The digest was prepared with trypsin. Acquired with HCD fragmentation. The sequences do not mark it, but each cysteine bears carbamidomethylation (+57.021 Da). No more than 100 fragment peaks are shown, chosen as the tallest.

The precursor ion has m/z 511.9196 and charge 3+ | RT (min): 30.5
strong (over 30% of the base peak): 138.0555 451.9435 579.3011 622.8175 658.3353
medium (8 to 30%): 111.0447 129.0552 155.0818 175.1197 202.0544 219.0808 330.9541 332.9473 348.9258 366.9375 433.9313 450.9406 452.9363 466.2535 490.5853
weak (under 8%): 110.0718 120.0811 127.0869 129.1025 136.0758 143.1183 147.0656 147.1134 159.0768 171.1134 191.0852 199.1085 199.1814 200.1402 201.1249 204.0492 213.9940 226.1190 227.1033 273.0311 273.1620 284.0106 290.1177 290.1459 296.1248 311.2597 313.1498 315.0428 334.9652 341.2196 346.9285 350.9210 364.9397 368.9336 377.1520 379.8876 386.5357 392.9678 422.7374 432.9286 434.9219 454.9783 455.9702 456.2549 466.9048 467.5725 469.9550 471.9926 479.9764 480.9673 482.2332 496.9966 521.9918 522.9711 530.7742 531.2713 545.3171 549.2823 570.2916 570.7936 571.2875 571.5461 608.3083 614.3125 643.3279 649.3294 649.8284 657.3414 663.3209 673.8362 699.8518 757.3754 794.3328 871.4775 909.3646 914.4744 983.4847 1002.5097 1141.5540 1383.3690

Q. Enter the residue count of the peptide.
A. Length: 14 residues.

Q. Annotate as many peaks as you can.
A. 175.12 y1 +R, 290.15 y2 +D, 545.32 y4 +VR, 273.16 y4++, 422.74 y7++ +GLE, 466.25 y8++ +S, 530.77 y9++ +E, 579.30 y10++ +P, 622.82 y11++ +S, 658.34 y12++ +A, 219.08 b2 +AM[+15.9949], 290.12 b3 +A, 377.15 b4 +S, 914.47 y8-NH3, 570.29 y10-H2O++, 570.79 y10-NH3++, 649.33 y12-H2O++, 649.83 y12-NH3++, 155.08 b2-CH4SO, 226.12 b3-CH4SO, 313.15 b4-CH4SO, 191.09 a2, 490.59 precursor-CH4SO+++, 143.12 internal-GL-CO, 159.08 internal-AS, 171.11 internal-GL, 199.11 internal-PE-CO, 227.10 internal-PE

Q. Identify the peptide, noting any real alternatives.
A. AM[+15.9949]ASPESGLEVRDR, 99%

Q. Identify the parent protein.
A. Segment polarity protein dishevelled homolog DVL-3 (DVL3, Q92997), residues 418 to 431.

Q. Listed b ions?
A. b2, b3 and b4.